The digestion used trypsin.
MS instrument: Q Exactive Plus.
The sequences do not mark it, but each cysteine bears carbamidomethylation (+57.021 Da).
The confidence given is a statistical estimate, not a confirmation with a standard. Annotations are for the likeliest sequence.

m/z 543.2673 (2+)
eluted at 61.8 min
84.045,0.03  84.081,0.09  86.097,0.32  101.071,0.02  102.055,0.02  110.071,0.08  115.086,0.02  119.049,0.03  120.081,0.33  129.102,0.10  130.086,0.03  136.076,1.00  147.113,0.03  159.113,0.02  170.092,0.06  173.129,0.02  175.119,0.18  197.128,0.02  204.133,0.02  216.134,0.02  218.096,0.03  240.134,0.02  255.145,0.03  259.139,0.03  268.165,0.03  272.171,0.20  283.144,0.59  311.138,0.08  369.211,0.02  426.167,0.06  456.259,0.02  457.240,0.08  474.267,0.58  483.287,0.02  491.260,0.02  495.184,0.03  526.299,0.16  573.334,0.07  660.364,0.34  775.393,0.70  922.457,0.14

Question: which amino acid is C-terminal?
Arginine (R).

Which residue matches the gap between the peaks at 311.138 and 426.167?
The step is 115.029; aspartate (D) has residue mass 115.027 and matches it.

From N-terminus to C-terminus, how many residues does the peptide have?
Peptide length = 9 residues.

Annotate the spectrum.
136.08 -> immonium Y, 775.39 -> y7, 283.14 -> a2, 474.27 -> y4, 660.36 -> y6, 120.08 -> immonium F, 175.12 -> y1, 922.46 -> y8, 457.24 -> y4-NH3, 311.14 -> b2, 573.33 -> y5, 426.17 -> b3, 495.18 -> b4-H2O, 259.14 -> y2-NH3, 456.26 -> y4-H2O, 197.13 -> internal VP

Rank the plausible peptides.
{"YFDSVPTTR": "very strong, 99%"}

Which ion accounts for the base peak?
mz=136.076; ion=immonium Y; description=the immonium ion of tyrosine

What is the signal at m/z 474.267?
m/z: 474.267 | Ion: y4 | Description: the last 4 residues (PTTR), charge 1+

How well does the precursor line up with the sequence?
Against the calculated m/z of 543.2667, the error is +1.0 ppm.